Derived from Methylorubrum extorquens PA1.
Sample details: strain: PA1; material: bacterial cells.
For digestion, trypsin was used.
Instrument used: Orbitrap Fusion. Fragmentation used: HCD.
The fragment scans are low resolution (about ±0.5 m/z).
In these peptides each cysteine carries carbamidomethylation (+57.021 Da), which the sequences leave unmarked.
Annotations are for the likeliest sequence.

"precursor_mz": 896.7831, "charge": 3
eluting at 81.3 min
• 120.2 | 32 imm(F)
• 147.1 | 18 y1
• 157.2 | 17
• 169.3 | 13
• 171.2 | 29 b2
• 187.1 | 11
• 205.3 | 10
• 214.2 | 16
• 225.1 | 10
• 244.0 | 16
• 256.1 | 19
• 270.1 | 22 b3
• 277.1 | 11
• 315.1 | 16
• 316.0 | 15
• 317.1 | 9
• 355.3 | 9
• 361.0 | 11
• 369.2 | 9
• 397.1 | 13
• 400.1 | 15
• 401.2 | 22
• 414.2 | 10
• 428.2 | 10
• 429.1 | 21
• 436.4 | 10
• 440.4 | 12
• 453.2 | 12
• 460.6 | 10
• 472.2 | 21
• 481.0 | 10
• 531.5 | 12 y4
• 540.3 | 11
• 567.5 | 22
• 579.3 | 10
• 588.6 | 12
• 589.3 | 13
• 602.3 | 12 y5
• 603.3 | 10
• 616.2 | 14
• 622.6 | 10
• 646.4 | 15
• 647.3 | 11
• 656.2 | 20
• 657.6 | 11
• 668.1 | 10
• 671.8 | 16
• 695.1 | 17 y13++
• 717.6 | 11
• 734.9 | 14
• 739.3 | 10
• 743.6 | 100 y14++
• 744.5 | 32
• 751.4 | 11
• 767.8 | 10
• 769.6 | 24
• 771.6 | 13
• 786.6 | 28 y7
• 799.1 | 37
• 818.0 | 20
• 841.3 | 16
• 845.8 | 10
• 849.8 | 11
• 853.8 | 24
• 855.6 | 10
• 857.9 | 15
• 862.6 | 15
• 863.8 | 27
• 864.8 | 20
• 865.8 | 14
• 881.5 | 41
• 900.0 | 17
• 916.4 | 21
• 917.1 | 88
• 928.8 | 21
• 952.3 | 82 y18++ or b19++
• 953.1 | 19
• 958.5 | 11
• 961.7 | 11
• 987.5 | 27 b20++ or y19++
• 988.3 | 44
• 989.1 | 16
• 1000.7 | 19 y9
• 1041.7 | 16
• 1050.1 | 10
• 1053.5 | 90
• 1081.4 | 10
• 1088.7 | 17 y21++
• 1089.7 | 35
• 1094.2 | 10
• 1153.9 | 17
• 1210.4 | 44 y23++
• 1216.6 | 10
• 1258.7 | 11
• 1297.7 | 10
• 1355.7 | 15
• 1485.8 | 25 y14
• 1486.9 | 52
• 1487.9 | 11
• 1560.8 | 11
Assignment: IGVNEAMAAAFQPSDADDVALADRLK
Probability correct: 0.99
Calculated monoisotopic mass: 2687.3225 Da
Cleavages seen: 10 of 25
Species: Methylorubrum extorquens
Measured neutral mass: 2687.327 Da
Order not shown by the fragments: I1-G2, N4-E5, A6-Q12, S14-D17, D18-V19, A20-L21, D23-L25